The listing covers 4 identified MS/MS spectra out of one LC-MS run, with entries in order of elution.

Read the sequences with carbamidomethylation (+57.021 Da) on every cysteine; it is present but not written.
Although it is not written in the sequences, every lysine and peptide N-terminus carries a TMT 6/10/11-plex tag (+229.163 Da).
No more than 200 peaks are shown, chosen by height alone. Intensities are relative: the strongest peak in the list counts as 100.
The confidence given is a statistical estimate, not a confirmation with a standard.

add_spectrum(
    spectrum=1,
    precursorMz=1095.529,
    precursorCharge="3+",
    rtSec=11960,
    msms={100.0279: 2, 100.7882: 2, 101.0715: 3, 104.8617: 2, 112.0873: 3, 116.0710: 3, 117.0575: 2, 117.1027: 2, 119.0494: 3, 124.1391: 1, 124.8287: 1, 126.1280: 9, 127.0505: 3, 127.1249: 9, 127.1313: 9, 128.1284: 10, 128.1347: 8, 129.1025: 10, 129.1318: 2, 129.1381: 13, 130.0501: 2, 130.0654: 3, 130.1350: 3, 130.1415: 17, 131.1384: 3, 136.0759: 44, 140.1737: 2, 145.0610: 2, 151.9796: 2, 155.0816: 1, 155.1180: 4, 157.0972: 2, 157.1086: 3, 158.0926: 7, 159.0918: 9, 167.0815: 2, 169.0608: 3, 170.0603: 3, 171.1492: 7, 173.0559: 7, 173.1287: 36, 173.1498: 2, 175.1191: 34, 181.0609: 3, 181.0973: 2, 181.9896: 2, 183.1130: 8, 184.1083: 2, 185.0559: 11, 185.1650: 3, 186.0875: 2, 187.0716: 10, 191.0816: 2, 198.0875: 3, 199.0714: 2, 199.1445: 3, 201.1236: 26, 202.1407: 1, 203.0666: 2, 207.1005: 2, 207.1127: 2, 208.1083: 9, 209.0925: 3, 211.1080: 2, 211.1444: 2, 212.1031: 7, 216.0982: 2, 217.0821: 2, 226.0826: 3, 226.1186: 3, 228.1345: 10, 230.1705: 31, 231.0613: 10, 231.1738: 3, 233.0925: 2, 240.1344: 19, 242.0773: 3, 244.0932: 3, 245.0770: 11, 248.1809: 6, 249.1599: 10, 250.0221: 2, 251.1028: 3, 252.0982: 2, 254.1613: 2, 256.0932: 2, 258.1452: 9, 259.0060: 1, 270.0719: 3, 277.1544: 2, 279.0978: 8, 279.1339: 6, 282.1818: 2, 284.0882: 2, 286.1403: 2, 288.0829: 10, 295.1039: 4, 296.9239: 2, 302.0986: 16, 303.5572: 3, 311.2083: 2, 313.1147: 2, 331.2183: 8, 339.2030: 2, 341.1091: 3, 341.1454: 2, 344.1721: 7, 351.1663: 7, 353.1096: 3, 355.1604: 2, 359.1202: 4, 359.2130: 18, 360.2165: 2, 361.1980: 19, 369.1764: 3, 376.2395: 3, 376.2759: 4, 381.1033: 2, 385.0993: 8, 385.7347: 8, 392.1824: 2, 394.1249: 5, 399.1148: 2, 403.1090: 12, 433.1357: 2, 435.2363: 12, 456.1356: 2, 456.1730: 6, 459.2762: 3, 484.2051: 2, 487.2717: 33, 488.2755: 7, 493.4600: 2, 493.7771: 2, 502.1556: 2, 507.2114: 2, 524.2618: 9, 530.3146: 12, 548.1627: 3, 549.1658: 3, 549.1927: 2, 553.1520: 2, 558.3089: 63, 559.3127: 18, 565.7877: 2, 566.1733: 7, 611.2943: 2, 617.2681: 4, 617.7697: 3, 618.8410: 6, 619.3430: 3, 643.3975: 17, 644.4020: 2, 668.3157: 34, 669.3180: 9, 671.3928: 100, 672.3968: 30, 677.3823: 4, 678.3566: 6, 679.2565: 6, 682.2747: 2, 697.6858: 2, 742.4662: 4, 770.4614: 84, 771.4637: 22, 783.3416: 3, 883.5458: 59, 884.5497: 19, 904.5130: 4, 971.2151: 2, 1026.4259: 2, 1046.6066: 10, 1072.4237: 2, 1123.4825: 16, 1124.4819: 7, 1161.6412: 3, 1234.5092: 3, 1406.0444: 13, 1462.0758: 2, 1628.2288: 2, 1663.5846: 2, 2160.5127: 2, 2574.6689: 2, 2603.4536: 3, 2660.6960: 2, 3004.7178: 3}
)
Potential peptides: {"EQALVLYDDGDEGVTVVQPNEDGSYWR selected as M+1": 0.99}
Precursor neutral mass: 3283.565 Da (M+1 peak)
Peak labels: 671.3928 = b4; 770.4614 = b5; 558.3089 = b3; 883.5458 = b6; 136.0759 = imm Y; 173.1287 = int(VT-CO); 175.1191 = y1; 668.3157 = y5; 487.2717 = b2; 230.1705 = cleaved tag; 672.3968 = b4 isotope; 201.1236 = int(VT); 771.4637 = b5 isotope; 884.5497 = b6 isotope; 361.1980 = y2; 240.1344 = int(GVT-H2O); 359.2130 = b1; 559.3127 = b3 isotope; 643.3975 = a4; 130.1415 = tag reporter; 302.0986 = int(GDE); 1123.4825 = y9; 129.1381 = tag reporter; 530.3146 = a3; 403.1090 = int(DDGD); 245.0770 = int(DE); 187.0716 = int(EG); 1046.6066 = b7; 231.0613 = int(DD); 288.0829 = int(DDG); 228.1345 = int(VQ); 129.1025 = int(GV-CO); 249.1599 = int(LY-CO); 128.1284 = tag reporter; 669.3180 = y5 isotope; 127.1249 = tag reporter; 127.1313 = tag reporter; 159.0918 = imm W; 524.2618 = y3; 126.1280 = tag reporter; 258.1452 = int(GVT); 279.0978 = int(YD); 183.1130 = int(VT-H2O); 128.1347 = tag reporter; 331.2183 = a1; 212.1031 = int(PN); 1124.4819 = y9 isotope; 158.0926 = y1-NH3; 344.1721 = y2-NH3; 173.0559 = int(DG); 488.2755 = b2 isotope; 171.1492 = int(VV-CO); 456.1730 = int(PNED); 394.1249 = int(YDD); 742.4662 = a5; 359.1202 = int(NED); 617.2681 = y10-H2O++; 231.1738 = cleaved tag isotope; 226.0826 = int(NE-H2O); 127.0505 = int(GS-H2O); 251.1028 = int(SY); 617.7697 = y10-H2O++ isotope; 783.3416 = y6; 157.1086 = y1-H2O; 459.2762 = a2; 131.1384 = tag reporter; 169.0608 = int(EG-H2O); 226.1186 = int(QP); 130.1350 = tag reporter; 341.1091 = int(NED-H2O); 112.0873 = imm R-NH3; 244.0932 = int(NE); 1234.5092 = y10-NH3; 1161.6412 = b8; 199.1445 = int(VV); 101.0715 = imm Q; 341.1454 = int(PNE); 233.0925 = int(SY-H2O); 611.2943 = y4; 284.0882 = int(GDE-H2O); 644.4020 = a4 isotope; 145.0610 = int(GS); 129.1318 = tag reporter; 203.0666 = int(DD-CO); 1026.4259 = y8; 217.0821 = int(DE-CO); 360.2165 = b1 isotope; 277.1544 = int(LY); 392.1824 = int(LYD); 184.1083 = int(PN-CO); 507.2114 = int(LYDD); 216.0982 = int(NE-CO); 286.1403 = int(EGV); 157.0972 = int(GV)

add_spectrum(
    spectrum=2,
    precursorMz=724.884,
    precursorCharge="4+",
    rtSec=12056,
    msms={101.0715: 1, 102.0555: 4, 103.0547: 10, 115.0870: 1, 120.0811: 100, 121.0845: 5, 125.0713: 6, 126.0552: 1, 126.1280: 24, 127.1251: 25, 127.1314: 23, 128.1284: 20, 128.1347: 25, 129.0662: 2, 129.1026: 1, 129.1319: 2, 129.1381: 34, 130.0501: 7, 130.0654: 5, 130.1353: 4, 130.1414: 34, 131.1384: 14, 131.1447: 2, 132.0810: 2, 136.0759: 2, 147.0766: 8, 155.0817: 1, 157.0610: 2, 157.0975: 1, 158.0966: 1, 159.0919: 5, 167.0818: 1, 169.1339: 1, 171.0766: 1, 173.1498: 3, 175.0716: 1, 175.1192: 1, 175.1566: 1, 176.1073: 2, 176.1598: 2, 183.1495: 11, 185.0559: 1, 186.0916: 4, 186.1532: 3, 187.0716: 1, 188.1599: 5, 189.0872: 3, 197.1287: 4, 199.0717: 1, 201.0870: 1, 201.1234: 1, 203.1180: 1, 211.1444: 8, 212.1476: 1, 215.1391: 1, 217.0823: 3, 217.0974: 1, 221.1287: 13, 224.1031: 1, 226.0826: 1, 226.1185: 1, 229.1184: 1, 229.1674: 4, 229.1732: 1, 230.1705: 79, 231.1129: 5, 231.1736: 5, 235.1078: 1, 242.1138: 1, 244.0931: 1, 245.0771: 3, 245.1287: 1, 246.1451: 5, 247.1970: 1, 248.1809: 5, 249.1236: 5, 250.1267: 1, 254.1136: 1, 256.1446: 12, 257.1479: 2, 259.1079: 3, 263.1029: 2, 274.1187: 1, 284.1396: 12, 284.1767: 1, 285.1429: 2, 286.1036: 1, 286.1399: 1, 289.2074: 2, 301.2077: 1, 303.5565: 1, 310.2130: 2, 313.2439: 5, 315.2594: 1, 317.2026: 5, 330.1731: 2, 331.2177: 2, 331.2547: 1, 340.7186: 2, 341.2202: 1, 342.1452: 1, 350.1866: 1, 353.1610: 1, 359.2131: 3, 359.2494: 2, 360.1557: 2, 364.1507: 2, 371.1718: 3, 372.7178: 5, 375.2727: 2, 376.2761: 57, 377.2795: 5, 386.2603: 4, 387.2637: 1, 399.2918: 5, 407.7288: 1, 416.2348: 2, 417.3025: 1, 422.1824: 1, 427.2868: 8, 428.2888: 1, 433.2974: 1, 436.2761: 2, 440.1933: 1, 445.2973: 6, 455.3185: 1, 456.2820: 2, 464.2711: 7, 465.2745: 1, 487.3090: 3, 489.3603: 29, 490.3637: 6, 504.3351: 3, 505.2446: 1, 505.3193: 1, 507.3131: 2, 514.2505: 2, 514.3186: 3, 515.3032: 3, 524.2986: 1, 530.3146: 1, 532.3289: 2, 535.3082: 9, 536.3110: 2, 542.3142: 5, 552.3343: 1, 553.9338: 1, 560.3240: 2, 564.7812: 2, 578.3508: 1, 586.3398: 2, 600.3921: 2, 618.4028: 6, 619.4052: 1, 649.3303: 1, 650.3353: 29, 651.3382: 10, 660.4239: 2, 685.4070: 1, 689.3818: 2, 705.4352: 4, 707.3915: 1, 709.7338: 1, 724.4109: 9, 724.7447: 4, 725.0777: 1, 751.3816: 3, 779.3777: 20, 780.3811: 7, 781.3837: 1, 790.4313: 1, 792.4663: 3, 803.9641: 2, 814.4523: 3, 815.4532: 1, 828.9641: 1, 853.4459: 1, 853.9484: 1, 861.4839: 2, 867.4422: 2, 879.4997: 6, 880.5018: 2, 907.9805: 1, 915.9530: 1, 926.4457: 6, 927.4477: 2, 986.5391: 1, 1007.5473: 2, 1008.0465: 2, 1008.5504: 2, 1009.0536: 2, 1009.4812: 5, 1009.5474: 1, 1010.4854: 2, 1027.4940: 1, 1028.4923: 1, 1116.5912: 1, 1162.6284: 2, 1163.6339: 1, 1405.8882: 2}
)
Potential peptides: {"SFADEFTFDSKPWSSSEIK selected as M+1": 0.99}
Precursor neutral mass: 2895.507 Da (M+1 peak)
Peak labels: 120.0811 = imm F; 230.1705 = cleaved tag; 376.2761 = y1; 129.1381 = tag reporter; 130.1414 = tag reporter; 489.3603 = y2; 650.3353 = b4; 127.1251 = tag reporter; 128.1347 = tag reporter; 126.1280 = tag reporter; 127.1314 = tag reporter; 779.3777 = b5; 128.1284 = tag reporter; 131.1384 = tag reporter; 221.1287 = int(FT-CO); 256.1446 = int(PW-CO); 284.1396 = int(PW); 651.3382 = b4 isotope; 535.3082 = b3; 147.0766 = int(SS-CO); 427.2868 = int(SK-H2O); 780.3811 = b5 isotope; 464.2711 = b2; 926.4457 = b6; 618.4028 = y3; 445.2973 = int(SK); 490.3637 = y2 isotope; 879.4997 = y6; 231.1736 = cleaved tag isotope; 249.1236 = int(FT); 542.3142 = int(DSK-H2O); 377.2795 = y1 isotope; 121.0845 = imm F isotope; 231.1129 = int(FT-H2O); 317.2026 = b1; 159.0919 = imm W; 1009.4812 = b7-H2O; 102.0555 = imm E; 130.1353 = tag reporter; 705.4352 = y4; 792.4663 = y5; 217.0823 = int(SE); 751.3816 = a5; 245.0771 = int(DE); 371.1718 = int(PWS); 189.0872 = int(SE-CO); 129.1319 = tag reporter; 1162.6284 = y8; 867.4422 = b11++; 927.4477 = b6 isotope; 560.3240 = int(DSK); 880.5018 = y6 isotope; 359.2494 = y1-NH3; 507.3131 = a3; 436.2761 = a2; 600.3921 = y3-H2O; 263.1029 = int(FD); 536.3110 = b3 isotope; 157.0610 = int(SS-H2O); 861.4839 = y11++; 803.9641 = y10++; 257.1479 = int(PW-CO) isotope; 131.1447 = tag reporter; 289.2074 = a1; 285.1429 = int(PW) isotope; 364.1507 = int(TFD); 1010.4854 = b7-H2O isotope; 619.4052 = y3 isotope; 199.0717 = int(SE-H2O); 417.3025 = int(SK-CO); 707.3915 = int(FDSK); 187.0716 = int(AD); 781.3837 = b5 2nd isotope; 1027.4940 = b7; 235.1078 = int(FD-CO); 175.0716 = int(SS); 428.2888 = int(SK-H2O) isotope; 274.1187 = int(WS); 455.3185 = int(KP); 465.2745 = b2 isotope; 1163.6339 = y8 isotope; 353.1610 = int(PWS-H2O); 1028.4923 = b7 isotope; 250.1267 = int(FT) isotope

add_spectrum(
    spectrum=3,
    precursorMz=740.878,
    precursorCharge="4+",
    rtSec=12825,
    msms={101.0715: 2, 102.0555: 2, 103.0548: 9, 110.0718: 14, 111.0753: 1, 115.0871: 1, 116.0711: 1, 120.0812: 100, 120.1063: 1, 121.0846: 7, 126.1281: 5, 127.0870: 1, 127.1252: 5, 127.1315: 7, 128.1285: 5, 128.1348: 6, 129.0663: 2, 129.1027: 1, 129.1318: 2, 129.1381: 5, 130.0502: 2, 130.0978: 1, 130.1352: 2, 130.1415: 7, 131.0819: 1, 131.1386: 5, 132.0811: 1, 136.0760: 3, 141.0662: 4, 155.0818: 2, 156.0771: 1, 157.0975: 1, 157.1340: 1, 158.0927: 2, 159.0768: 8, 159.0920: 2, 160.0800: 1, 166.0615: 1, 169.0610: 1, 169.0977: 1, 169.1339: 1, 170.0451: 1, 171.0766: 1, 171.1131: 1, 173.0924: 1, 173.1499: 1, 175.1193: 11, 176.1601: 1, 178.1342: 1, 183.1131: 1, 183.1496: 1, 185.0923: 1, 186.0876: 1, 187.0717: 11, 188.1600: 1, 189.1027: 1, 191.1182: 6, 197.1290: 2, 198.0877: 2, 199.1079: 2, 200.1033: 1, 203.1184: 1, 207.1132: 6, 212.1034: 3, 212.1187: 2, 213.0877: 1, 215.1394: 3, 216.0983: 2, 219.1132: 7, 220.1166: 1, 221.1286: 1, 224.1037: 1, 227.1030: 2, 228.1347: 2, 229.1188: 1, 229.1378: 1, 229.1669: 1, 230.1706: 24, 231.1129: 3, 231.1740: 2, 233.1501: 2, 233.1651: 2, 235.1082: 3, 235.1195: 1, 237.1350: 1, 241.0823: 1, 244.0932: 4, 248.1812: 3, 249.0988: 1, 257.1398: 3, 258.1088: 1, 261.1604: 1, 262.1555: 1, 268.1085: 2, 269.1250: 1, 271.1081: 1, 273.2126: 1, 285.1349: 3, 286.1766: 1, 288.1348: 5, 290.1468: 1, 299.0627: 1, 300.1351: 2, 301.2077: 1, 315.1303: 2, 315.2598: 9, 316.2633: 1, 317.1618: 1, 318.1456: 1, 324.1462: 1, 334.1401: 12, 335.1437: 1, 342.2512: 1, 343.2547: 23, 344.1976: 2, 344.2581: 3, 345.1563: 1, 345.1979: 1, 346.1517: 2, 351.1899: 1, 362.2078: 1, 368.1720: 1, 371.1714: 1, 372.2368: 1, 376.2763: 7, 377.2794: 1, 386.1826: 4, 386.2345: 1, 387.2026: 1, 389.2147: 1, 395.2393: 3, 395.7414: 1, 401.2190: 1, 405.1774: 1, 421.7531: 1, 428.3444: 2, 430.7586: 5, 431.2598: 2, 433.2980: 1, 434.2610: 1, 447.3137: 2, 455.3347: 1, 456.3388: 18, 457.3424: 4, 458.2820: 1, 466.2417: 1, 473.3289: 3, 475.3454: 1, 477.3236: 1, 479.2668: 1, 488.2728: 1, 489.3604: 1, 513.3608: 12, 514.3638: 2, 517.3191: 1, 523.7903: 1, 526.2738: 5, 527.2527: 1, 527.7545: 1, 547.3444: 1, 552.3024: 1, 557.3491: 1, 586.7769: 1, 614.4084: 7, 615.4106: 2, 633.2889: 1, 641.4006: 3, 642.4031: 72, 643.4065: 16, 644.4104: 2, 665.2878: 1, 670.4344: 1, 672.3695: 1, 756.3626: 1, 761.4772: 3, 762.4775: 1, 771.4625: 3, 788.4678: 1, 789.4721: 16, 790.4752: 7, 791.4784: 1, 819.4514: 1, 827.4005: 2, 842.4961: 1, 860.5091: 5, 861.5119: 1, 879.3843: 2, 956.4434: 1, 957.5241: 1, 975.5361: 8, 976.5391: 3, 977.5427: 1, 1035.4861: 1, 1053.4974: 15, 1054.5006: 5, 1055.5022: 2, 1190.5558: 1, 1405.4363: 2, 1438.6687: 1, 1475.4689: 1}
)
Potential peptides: {"IIGEFADAGASFITFHPEATEHVDR selected as M+1": 0.99}
Precursor neutral mass: 2959.483 Da (M+1 peak)
Peak labels: 120.0812 = imm F; 642.4031 = b4; 230.1706 = cleaved tag; 343.2547 = b1; 456.3388 = b2; 789.4721 = b5; 643.4065 = b4 isotope; 1053.4974 = y9; 110.0718 = imm H; 334.1401 = int(GEF); 513.3608 = b3; 187.0717 = int(GE); 175.1193 = y1; 315.2598 = a1; 159.0768 = int(AS); 975.5361 = b7; 127.1315 = tag reporter; 614.4084 = a4; 121.0846 = imm F isotope; 130.1415 = tag reporter; 790.4752 = b5 isotope; 219.1132 = y5+++; 128.1348 = tag reporter; 207.1132 = int(SF-CO); 1054.5006 = y9 isotope; 128.1285 = tag reporter; 126.1281 = tag reporter; 127.1252 = tag reporter; 860.5091 = b6; 129.1381 = tag reporter; 131.1386 = tag reporter; 526.2738 = y4; 244.0932 = int(DAG); 141.0662 = int(AS-H2O); 457.3424 = b2 isotope; 386.1826 = int(TFH); 976.5391 = b7 isotope; 285.1349 = int(FH); 257.1398 = int(FH-CO); 344.2581 = b1 isotope; 235.1082 = int(SF); 215.1394 = int(IT); 771.4625 = b5-H2O; 761.4772 = a5; 827.4005 = y7; 514.3638 = b3 isotope; 233.1651 = int(FI-CO); 231.1740 = cleaved tag isotope; 199.1079 = int(PE-CO); 644.4104 = b4 2nd isotope; 198.0877 = int(GAS-H2O); 155.0818 = int(AT-H2O); 216.0983 = int(GAS); 129.0663 = int(AG); 315.1303 = int(ADAG); 615.4106 = a4 isotope; 428.3444 = a2; 344.1976 = int(FIT-H2O); 197.1290 = int(IT-H2O); 227.1030 = int(PE); 158.0927 = y1-NH3; 101.0715 = int(AG-CO); 102.0555 = imm E; 130.1352 = tag reporter; 1055.5022 = y9 2nd isotope; 129.1318 = tag reporter; 258.1088 = int(ADA); 335.1437 = int(GEF) isotope; 956.4434 = y8; 235.1195 = int(HP); 1190.5558 = y10; 316.2633 = a1 isotope; 861.5119 = b6 isotope; 173.0924 = int(AT); 368.1720 = int(TFH-H2O); 957.5241 = b7-H2O; 290.1468 = y2; 200.1033 = int(AGA); 586.7769 = y10-H2O++; 791.4784 = b5 2nd isotope; 261.1604 = int(FI); 389.2147 = y3; 762.4775 = a5 isotope; 1438.6687 = y12; 237.1350 = int(HV); 169.0610 = int(GE-H2O); 756.3626 = y6; 345.1979 = int(FIT-H2O) isotope; 527.2527 = y9++; 1035.4861 = y9-H2O; 171.1131 = int(IG); 977.5427 = b7 2nd isotope; 131.0819 = int(AS-CO); 362.2078 = int(FIT); 111.0753 = imm H isotope; 665.2878 = int(PEATEH); 842.4961 = b6-H2O; 527.7545 = y9++ isotope; 405.1774 = int(GEFA); 160.0800 = int(AS) isotope

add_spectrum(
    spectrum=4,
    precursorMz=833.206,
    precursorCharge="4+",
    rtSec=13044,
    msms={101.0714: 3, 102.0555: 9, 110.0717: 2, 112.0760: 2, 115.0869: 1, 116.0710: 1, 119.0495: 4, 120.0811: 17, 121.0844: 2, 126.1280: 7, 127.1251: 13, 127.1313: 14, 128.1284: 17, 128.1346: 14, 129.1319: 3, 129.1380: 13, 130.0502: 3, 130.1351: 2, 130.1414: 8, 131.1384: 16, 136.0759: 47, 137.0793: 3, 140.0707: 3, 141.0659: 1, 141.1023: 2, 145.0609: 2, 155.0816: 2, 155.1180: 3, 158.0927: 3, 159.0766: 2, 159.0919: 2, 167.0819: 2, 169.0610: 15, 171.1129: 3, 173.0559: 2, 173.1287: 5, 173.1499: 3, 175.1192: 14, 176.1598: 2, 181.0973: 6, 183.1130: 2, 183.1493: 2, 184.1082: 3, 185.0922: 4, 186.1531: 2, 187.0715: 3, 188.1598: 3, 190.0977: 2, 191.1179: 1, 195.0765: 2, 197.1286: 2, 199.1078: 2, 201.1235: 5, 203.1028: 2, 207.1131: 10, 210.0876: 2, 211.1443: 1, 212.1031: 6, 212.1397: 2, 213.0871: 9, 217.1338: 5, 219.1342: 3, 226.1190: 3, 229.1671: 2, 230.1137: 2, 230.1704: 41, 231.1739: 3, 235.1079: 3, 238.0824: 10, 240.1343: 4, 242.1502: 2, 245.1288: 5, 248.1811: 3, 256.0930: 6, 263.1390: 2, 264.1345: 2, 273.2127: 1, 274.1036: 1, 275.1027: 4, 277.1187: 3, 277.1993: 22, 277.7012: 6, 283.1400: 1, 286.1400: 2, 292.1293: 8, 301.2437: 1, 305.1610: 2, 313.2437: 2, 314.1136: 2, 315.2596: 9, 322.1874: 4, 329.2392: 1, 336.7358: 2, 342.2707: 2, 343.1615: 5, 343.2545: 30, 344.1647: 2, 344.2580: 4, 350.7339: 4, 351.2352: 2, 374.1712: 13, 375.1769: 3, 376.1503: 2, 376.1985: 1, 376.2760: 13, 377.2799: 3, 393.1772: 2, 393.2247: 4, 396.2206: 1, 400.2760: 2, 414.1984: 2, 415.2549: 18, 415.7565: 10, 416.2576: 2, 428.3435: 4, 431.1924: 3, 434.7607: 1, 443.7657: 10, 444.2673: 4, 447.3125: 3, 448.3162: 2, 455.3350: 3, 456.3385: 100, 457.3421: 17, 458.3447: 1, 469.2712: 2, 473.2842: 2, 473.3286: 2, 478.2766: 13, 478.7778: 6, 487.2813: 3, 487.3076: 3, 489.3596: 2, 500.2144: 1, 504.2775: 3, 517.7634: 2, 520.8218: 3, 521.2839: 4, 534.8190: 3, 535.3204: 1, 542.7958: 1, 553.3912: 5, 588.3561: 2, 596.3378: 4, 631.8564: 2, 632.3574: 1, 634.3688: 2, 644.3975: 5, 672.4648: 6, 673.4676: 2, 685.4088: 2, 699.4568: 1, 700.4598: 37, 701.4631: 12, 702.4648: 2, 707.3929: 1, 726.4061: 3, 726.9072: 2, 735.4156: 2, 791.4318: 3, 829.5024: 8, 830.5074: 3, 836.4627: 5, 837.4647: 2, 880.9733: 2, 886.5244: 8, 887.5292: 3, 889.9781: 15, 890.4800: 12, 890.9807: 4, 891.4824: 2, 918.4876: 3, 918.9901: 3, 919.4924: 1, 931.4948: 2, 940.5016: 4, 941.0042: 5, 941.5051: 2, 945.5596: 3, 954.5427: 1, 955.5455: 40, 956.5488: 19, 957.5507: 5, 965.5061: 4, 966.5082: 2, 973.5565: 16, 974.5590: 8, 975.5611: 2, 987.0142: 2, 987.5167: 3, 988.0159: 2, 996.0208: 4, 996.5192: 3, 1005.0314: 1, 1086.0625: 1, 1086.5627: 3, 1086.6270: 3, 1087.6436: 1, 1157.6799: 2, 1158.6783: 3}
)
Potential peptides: {"ILPFEGSLAYQTPTEKEETTLQAFR selected as M+2": 0.99}
Precursor neutral mass: 3328.795 Da (M+2 peak)
Peak labels: 456.3385 = b2; 136.0759 = imm Y; 230.1704 = cleaved tag; 955.5455 = b7-H2O; 700.4598 = b4; 343.2545 = b1; 956.5488 = b7-H2O isotope; 128.1284 = tag reporter; 457.3421 = b2 isotope; 120.0811 = imm F; 131.1384 = tag reporter; 973.5565 = b7; 169.0610 = int(EG-H2O); 889.9781 = y13++; 128.1346 = tag reporter; 175.1192 = y1; 127.1313 = tag reporter; 374.1712 = int(PFE); 129.1380 = tag reporter; 127.1251 = tag reporter; 890.4800 = y13++ isotope; 701.4631 = b4 isotope; 207.1131 = int(AY-CO); 102.0555 = imm E; 315.2596 = a1; 130.1414 = tag reporter; 829.5024 = b5; 292.1293 = int(YQ); 974.5590 = b7 isotope; 886.5244 = b6; 126.1280 = tag reporter; 181.0973 = int(TP-H2O); 212.1031 = int(QT-H2O); 256.0930 = int(EGS-H2O); 672.4648 = a4; 173.1287 = int(SL-CO); 836.4627 = y7; 553.3912 = b3; 245.1288 = int(PF); 217.1338 = int(PF-CO); 201.1235 = int(SL); 941.0042 = y14++ isotope; 957.5507 = b7-H2O 2nd isotope; 940.5016 = y14++; 890.9807 = y13++ 2nd isotope; 996.0208 = y15-NH3++; 965.5061 = y8; 393.2247 = y3; 185.0922 = int(TT-H2O); 521.2839 = y4; 322.1874 = y2; 344.2580 = b1 isotope; 428.3435 = a2; 158.0927 = y1-NH3; 726.4061 = y10++; 187.0715 = int(EG); 231.1739 = cleaved tag isotope; 830.5074 = b5 isotope; 431.1924 = int(PFEG); 171.1129 = int(TP-CO); 945.5596 = a7; 137.0793 = imm Y isotope; 235.1079 = int(AY); 277.1187 = int(FE); 887.5292 = b6 isotope; 1158.6783 = b9 isotope; 996.5192 = y15-NH3++ isotope; 487.3076 = int(EK); 1086.5627 = y16++ isotope; 129.1319 = tag reporter; 375.1769 = int(PFE) isotope; 101.0714 = imm Q; 230.1137 = int(QT); 145.0609 = int(GS); 735.4156 = y6; 1157.6799 = b9; 702.4648 = b4 2nd isotope; 203.1028 = int(TT); 242.1502 = int(LQ); 726.9072 = y10++ isotope; 634.3688 = y5; 130.1351 = tag reporter; 891.4824 = y13++ 3rd isotope; 966.5082 = y8 isotope; 393.1772 = int(YQT); 941.5051 = y14++ 2nd isotope; 199.1078 = int(TP); 183.1130 = int(SL-H2O); 975.5611 = b7 2nd isotope; 305.1610 = y2-NH3; 837.4647 = y7 isotope; 159.0766 = int(EG-CO); 673.4676 = a4 isotope; 264.1345 = int(YQ-CO); 685.4088 = int(PTEK); 588.3561 = int(TEK); 931.4948 = y14-H2O++; 121.0844 = imm F isotope; 880.9733 = y13-H2O++; 183.1493 = int(LP-CO); 458.3447 = b2 2nd isotope; 211.1443 = int(LP); 274.1036 = int(EGS); 376.1985 = y3-NH3; 1086.0625 = y16++

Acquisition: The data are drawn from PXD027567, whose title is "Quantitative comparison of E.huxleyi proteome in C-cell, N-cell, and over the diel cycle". Origin (species): Emiliania huxleyi. Quantitative TMT proteomics of whole-cell Emiliania huxleyi proteome over a 24 hour light/dark cycle, and comparing calcifying C-cells with non-calcifying N-cells. The design samples time points across the diel cycle. The protein sample was treated with trypsin for digestion. Measured on Q Exactive HF (HCD).